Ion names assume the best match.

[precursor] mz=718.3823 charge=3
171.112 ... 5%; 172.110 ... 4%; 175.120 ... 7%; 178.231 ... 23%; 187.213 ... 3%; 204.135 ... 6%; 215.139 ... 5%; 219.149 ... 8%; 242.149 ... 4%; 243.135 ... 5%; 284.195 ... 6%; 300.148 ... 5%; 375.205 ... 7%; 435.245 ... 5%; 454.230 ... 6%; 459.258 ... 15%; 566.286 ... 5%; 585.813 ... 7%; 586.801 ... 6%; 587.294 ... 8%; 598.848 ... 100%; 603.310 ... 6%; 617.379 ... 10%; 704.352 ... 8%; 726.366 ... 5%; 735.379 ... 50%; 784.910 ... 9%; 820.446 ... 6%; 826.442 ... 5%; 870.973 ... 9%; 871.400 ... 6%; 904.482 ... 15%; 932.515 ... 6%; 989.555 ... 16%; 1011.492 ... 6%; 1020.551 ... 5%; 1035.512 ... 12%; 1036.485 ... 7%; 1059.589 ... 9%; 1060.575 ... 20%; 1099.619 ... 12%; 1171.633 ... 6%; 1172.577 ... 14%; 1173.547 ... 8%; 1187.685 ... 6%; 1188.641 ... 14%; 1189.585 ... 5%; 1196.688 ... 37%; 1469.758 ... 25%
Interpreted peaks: 204.14 is y2 +GK, 459.26 is y5 +PGT, 603.31 is y7 +GS, 704.35 is y8 +T, 904.48 is y10 +SL, 1035.51 is y11 +M, 1172.58 is y12 +H, 586.80 is y12^2, 1469.76 is y15 +PSL, 735.38 is y15^2, 784.91 is y16^2 +V, 171.11 is b2 +LG, 284.20 is b3 +L, 726.37 is y15-H2O^2
Match: LGLETAVPSLHMSLTGSPGTGK
Est. probability: 0.99
Other contenders: -
Molecular formula: C93H157N25O31S; Precursor mass error: +2.4 ppm; Intensity explained: 32%; Residues the ladder does not order: L1-G2, E4-A6, P8-L10, S13-L14, G16-S17, P18-T20, G21-K22

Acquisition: Source species: Pyropia haitanensis. Peptides were produced with trypsin as the protease. The instrument was Orbitrap Fusion Lumos, and the fragmentation method was HCD.